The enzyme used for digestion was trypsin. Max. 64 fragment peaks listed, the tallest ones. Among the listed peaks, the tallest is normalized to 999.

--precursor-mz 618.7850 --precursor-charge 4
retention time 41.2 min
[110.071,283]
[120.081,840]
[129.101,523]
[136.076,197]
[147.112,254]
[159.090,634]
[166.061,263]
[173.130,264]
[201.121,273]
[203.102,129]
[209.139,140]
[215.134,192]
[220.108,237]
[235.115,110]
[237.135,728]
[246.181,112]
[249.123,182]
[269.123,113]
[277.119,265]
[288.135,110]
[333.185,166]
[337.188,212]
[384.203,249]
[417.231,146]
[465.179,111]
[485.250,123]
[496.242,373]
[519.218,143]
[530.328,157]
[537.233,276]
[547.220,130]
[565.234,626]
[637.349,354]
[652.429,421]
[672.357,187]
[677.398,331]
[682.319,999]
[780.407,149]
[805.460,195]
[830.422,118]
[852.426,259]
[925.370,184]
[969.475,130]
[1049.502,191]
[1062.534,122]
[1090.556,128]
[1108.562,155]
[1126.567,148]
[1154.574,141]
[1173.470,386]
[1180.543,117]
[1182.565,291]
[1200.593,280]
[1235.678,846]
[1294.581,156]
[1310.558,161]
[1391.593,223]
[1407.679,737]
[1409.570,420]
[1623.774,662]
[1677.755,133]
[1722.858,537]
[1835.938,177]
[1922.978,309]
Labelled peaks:
- 147.112: y1
- 496.242: y4
- 682.319: y5
- 852.426: y7
- 237.135: b2
- 384.203: b3
- 485.250: b4
- 1049.502: b9
- 1180.543: b10
- 1294.581: b11
- 129.101: y1-18
- 201.121: y2-17
- 1391.593: b12-18
- 209.139: a2
- 269.123: PNG internal
- 465.179: WYD internal
- 110.071: imm(H)
- 120.081: imm(F)
- 136.076: imm(Y)
- 159.090: imm(W)
Ranked matches: {"VHFTPSHGWMNDPNGLWYDAK": "very high"}
Formula: C114H154N30O31S
Backbone bonds with an ion: 10 of 20
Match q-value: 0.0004
Measured neutral mass: 2471.111 Da